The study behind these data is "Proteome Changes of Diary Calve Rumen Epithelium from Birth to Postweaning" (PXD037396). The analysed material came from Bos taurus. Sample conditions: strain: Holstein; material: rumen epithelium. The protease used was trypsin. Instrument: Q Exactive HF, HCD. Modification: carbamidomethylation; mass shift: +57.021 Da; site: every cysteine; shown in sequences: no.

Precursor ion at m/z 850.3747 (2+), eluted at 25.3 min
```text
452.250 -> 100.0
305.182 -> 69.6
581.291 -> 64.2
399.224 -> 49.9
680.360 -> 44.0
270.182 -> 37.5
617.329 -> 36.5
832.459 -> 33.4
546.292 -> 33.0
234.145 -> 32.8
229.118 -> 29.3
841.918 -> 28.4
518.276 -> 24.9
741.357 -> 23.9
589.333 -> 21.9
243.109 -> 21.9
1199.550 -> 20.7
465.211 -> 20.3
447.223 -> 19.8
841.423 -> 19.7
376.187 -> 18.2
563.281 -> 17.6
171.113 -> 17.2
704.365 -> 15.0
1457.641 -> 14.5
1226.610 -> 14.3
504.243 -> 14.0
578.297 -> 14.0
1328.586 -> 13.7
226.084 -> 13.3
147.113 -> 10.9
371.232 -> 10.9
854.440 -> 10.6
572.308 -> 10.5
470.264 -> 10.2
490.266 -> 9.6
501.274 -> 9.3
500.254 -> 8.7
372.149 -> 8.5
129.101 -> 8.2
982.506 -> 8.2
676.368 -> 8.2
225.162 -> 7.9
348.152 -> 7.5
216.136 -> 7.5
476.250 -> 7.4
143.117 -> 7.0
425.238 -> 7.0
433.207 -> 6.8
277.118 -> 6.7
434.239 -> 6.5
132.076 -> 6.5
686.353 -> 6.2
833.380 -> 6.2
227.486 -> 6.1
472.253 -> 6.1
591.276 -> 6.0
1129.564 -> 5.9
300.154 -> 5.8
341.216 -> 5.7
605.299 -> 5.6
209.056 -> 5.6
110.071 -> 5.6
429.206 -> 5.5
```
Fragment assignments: 129.101 [y1-H2O], 147.113 [y1], 226.084 [b2-NH3], 243.109 [b2], 305.182 [y3], 372.149 [b3], 465.211 [y4], 578.297 [y5], 591.276 [y10-H2O++], 741.357 [y6], 854.440 [y7], 982.506 [y8], 1199.550 [y10], 1328.586 [y11], 1457.641 [y12]
Top candidate: NQEEGCQIYLCGTK - 99%
Mods: only the fixed ones; Chemical formula: C69H110N20O26S2; Mass error: +0.4 ppm; Bond coverage: 10 of 13; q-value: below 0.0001; Taxon: Bos taurus; Neutral mass: 1698.735 Da; Residues the ladder does not order: N1-Q2, G5-C6, G12-T13